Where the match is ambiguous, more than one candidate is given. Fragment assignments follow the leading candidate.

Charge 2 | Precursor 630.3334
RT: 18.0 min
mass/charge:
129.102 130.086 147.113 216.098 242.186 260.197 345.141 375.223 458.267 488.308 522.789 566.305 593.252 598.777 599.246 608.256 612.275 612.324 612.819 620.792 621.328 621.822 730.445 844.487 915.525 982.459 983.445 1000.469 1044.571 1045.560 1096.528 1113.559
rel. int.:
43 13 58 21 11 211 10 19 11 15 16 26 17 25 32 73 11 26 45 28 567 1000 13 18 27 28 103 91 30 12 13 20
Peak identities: 147.113: y1 | 260.197: y2 | 375.223: y3 | 488.308: y4 | 730.445: y6 | 844.487: y7 | 915.525: y8 | 458.267: y8 2+ | 1044.571: y9 | 522.789: y9 2+ | 566.305: y10 2+ | 216.098: b2 | 345.141: b3 | 1000.469: b9 | 1113.559: b10 | 129.102: y1-H2O | 130.086: y1-NH3 | 242.186: y2-H2O | 982.459: b9-H2O | 983.445: b9-NH3 | 1096.528: b10-NH3 | 621.328: p-H2O 2+ | 621.822: p-NH3 2+
Hits:
1. QSEANNKLDIK | firm
Mods: none
Elemental formula: C52H90N16O20
Mass error: +0.4 ppm
Share of listed intensity explained: 90%
Residues the ladder does not order: N6-K7

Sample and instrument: Experimental condition: run type: standard. Fragmentation was done with HCD. Source: synthetic peptides.